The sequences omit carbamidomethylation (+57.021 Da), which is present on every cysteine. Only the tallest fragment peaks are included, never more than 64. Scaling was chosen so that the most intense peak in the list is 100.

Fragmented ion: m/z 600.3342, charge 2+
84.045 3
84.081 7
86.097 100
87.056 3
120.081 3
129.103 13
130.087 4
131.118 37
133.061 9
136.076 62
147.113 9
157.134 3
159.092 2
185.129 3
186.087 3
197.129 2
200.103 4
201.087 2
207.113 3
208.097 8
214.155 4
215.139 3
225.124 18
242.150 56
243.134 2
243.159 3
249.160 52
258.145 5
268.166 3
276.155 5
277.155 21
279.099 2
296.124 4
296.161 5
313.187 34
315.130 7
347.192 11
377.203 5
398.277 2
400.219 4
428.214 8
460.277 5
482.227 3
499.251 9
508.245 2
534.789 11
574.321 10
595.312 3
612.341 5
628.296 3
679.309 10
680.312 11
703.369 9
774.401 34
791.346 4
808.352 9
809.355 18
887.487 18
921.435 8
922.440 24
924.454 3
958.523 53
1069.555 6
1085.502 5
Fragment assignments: 86.097 = Imm-L/I | 242.150 = b_2+ | 958.523 = y_9+ | 313.187 = b_3+ | 774.401 = y_7+ | 887.487 = y_8+ | 225.124 = b_2-NH3+ | 129.103 = y_1-H2O+ | 347.192 = y_3+ | 534.789 = y_10-H2O++ | 574.321 = y_5+ | 703.369 = y_6+ | 147.113 = y_1+ | 428.214 = internal IAEN | 315.130 = internal AEN | 84.081 = Imm-K-NH3 | 1069.555 = y_10-NH3+ | 276.155 = y_2+ | 296.161 = b_3-NH3+ | 460.277 = y_4+ | 258.145 = y_2-H2O+ | 130.087 = y_1-NH3+ | 200.103 = internal QA | 214.155 = a_2+ | 157.134 = internal AI-CO | 185.129 = internal AI | 87.056 = Imm-N | 84.045 = Imm-E-H2O | 201.087 = internal AE
ID: LQAIAENIAEK
Estimated confidence: confident, 99%
Mods: none
Chemical formula: C52H90N14O18
Calculated monoisotopic mass: 1198.6558 Da
Cleavages seen: 9 of 10
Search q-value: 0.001
Protein's organism: Segatella baroniae
Observed mass: 1198.654 Da
Termini: one end was not made by the enzyme
Residues whose order the peaks leave open: L1-Q2

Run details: Sample from Segatella baroniae B14. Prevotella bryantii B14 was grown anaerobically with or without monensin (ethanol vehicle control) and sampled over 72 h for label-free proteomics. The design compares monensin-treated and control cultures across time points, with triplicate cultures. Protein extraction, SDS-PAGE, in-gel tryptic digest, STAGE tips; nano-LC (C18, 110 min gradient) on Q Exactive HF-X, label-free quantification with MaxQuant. The sample: strain: B14; material: cells; medium: M2-B. Protease for the digest: trypsin. For these spectra the fragmentation method was HCD.